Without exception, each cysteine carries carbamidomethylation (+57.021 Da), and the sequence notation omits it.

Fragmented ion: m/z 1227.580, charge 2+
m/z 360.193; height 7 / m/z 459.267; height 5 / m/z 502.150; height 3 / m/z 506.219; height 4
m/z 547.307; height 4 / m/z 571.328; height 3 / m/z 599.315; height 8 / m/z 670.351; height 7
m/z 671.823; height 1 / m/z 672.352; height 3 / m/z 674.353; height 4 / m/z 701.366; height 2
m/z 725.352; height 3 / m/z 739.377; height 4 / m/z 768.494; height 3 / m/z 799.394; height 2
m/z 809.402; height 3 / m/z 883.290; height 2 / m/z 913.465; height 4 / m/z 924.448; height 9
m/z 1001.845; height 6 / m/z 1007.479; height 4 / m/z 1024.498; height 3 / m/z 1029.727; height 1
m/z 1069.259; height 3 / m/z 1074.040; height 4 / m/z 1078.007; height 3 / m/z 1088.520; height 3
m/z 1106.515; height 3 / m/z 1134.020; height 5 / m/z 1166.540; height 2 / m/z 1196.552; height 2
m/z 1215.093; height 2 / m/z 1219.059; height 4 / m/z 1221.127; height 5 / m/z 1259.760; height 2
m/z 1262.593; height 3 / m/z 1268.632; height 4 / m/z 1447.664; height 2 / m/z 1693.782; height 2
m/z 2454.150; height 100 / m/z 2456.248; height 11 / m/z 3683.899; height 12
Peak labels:
y3+ +QGR: 360.193
y4+ +V: 459.267
y6+ +QS: 674.353
y8+ +YS: 924.448
y13+: 1447.664
y19++: 1078.007
b5+: 599.315
b6+ +A: 670.351
b9+ +SSY: 1007.479
b15+: 1693.782
y12-H2O++: 671.823
y20-NH3++: 1134.020
b7-H2O+: 739.377
p-NH3++: 1219.059
p+: 2454.150
Top hit: GLEWIASSYSTATYYSQSVQGR
Match probability: 90%
PTMs: none
Molecular formula: C109H160N28O37
Calculated mass: 2453.1499 Da
Intensity explained: 62%
Backbone bonds with an ion: 9 of 21
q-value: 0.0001
Neutral mass: 2453.145 Da
Order not shown by the fragments: G1-E3, W4-I5, S7-Y9, S10-Y14, Q17-S18, Q20-R22

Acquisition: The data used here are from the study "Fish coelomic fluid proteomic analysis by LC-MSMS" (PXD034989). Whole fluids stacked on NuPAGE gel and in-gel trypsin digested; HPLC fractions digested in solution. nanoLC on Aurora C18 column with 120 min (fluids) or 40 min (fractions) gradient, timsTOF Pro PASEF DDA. The proteins underwent trypsin digestion. The spectra were recorded on timsTOF Pro.